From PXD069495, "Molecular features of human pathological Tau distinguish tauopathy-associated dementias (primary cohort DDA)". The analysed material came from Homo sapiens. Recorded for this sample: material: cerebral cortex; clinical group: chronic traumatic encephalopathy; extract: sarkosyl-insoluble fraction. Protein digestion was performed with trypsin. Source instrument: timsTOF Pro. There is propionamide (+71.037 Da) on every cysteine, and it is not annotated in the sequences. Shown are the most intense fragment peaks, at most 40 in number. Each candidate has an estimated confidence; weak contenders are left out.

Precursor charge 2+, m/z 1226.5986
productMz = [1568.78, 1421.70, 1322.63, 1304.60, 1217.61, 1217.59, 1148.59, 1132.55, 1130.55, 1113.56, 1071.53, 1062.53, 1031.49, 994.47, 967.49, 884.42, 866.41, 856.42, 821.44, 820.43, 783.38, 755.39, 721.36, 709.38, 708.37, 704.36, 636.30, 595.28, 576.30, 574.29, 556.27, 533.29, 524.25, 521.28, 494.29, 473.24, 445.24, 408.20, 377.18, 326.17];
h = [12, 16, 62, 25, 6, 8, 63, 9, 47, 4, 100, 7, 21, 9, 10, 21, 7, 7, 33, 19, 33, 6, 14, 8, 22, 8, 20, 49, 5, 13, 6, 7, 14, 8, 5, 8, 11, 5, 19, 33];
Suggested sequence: FYPLDFTFVCPTEIIAFSDR
ID confidence: 0.99
Not ruled out: none in contention
Modified residues: only the fixed ones
Monoisotopic mass: 2451.1821 Da
Error: +0.2 ppm
Intensity explained: 82%
Bonds covered: 13 of 19
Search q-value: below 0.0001
Protein: Peroxiredoxin-1 (PRDX1, Q06830)
Position in protein: 43-62
Peptide ends: one end was not made by the enzyme
Order not fixed by the main ion series: F1-Y2, P3-L4, P11-E13, S18-R20
Fragment assignments:
- 326.17: internal PLD
- 377.18: y(3)
- 521.28: b(4)
- 524.25: y(4)
- 574.29: internal PLDFT
- 595.28: y(5)
- 636.30: b(5)
- 708.37: y(6)
- 783.38: b(6)
- 821.44: y(7)
- 856.42: a(7)
- 866.41: b(7)-H2O
- 884.42: b(7)
- 1031.49: b(8)
- 1062.53: y(18)-H2O++
- 1071.53: y(18)++
- 1130.55: b(9)
- 1148.59: y(10)
- 1217.59: precursor-H2O++
- 1304.60: b(10)
- 1322.63: y(11)
- 1421.70: y(12)
- 1568.78: y(13)